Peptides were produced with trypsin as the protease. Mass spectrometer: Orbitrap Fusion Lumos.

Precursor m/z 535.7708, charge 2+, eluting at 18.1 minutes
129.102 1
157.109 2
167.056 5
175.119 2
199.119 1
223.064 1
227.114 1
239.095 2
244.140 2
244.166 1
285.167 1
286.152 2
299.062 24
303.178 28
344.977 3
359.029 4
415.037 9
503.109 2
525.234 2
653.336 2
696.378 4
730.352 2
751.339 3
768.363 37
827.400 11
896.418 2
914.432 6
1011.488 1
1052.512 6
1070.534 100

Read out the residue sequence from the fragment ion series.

The precursor at m/z 535.7708 with charge 2+ has a neutral mass of 1069.527 Da.

y series, read from the C-terminus, beginning at water plus a proton (19.018):
y1 175.119: +156.101 = R
y2 303.178: +128.059 = Q
y(n) 730.352: +427.174 = an unassigned stretch
y(n) 827.400: +97.048 = P
y(n) 914.432: +87.032 = S
Subtracting the last y ion from MH+: 156.10 = R

b series, N-terminal end first, starting from the mass of a proton (1.007):
b2 244.140: +243.133 = a gap that fits D + K, or R + S (order open)
b(n) 653.336: +409.196 = an unassigned stretch
b(n) 768.363: +115.027 = D
b(n) 896.418: +128.055 = Q
The whole peptide (MH+ - H2O) lies 156.11 above the last b ion, matching R

From b 653.336, y 730.352 and the neutral mass: 312.15 = an unassigned stretch

So far the sequence reads RSP[312.15]DQR, with masses in place of the unread parts.

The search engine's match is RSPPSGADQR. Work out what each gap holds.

312.15: PSGA, 312.143 by calculation
Total: 1069.526 Da calculated, 1069.527 Da from the precursor.

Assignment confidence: 99%
Fragment assignments:
175.119,y1+
303.178,y2+
730.352,y7+
827.400,y8+
914.432,y9+
244.140,b2+
653.336,b7+
768.363,b8+
896.418,b9+
157.109,y1-H2O+
285.167,y2-H2O+
286.152,y2-NH3+
227.114,b2-NH3+
751.339,b8-NH3+
1070.534,parent+
525.234,PPSGAD internal